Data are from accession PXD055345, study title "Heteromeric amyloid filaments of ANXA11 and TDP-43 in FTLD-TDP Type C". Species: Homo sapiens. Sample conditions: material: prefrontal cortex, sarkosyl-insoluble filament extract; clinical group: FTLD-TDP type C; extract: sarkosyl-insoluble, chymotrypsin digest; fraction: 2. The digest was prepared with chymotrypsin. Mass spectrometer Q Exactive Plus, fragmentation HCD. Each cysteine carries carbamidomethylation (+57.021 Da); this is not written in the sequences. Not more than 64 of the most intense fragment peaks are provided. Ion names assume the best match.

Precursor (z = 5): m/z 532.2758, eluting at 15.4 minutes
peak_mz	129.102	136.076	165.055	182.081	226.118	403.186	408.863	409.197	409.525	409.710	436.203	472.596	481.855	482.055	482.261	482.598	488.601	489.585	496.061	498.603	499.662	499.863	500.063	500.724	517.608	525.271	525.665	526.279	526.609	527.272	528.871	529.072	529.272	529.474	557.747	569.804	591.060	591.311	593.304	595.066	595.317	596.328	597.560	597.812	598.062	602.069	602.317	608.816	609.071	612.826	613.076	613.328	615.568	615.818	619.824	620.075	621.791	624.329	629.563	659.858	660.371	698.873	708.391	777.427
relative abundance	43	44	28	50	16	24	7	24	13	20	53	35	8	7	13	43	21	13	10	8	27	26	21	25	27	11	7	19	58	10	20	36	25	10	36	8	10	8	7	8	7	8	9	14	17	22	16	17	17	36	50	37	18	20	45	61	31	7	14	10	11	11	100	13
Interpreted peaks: y1 = 182.08; y7 = 777.43; y11++ = 659.86; y12++ = 708.39; y12+++ = 472.60; y15+++ = 596.33; b7++ = 436.20; b8++ = 500.72; b9++ = 557.75; b10++ = 621.79; precursor-NH3^5 = 528.87; imm Y = 136.08; precursor-NH3^5 isotope = 529.07; precursor-NH3^5 2nd isotope = 529.27; precursor-NH3^5 3rd isotope = 529.47
Plausible peptides:
1) ARRNEEDENKPQEKRPRAVTAY 90%
Elemental formula: C110H181N39O38
Precursor mass error: -0.1 ppm
Share of listed intensity explained: 34%
Backbone bonds with an ion: 7 of 21
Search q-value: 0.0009
Protein: Uncharacterized protein KIAA0513 (KIAA0513, O60268)
Taxon: Homo sapiens